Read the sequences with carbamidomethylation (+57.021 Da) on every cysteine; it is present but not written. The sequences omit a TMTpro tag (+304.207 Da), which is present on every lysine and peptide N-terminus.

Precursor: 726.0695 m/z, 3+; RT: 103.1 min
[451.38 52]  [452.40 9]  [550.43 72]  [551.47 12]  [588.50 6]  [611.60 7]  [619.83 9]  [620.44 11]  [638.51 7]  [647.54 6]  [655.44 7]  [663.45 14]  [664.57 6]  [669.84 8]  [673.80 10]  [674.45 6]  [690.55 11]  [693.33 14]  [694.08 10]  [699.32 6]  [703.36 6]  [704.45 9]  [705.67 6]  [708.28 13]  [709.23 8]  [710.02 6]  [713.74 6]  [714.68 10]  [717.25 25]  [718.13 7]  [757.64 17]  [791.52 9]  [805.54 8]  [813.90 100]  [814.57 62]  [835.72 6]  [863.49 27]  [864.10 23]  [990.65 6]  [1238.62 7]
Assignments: 813.90 [b12++] | 550.43 [y2] | 451.38 [y1] | 863.49 [b13++] | 717.25 [b5-H2O] | 757.64 [b11++] | 693.33 [b10++] | 663.45 [y3] | 551.47 [y2 iso1] | 452.40 [y1 iso1] | 619.83 [b9++] | 791.52 [y4] | 718.13 [b5-H2O iso1] | 1238.62 [b9] | 664.57 [y3 iso1] | 835.72 [y12++]
Candidates:
* SDGGNLNFEFQIVK (0.99)
Theoretical neutral mass: 2175.1821 Da
Error: +2.1 ppm
Matched intensity: 60%
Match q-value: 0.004
Protein match: E3 SUMO-protein ligase RanBP2 (Ranbp2, A0A8I5YC36)
Protein positions: 1331-1344
Protein's organism: Rattus norvegicus

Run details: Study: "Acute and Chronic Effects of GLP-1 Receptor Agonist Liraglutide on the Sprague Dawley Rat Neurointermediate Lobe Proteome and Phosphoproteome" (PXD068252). Species: Rattus norvegicus. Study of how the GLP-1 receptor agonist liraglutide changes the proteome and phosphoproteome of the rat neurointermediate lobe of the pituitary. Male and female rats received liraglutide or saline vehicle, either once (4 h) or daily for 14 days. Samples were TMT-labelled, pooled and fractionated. Conditions of this sample: material: neurointermediate lobe of pituitary; strain: Sprague Dawley; fraction: 10. Enzyme: trypsin. Instrument: Orbitrap Fusion Lumos (fragmentation by CID). Expect fragment mass errors of up to 0.5 m/z.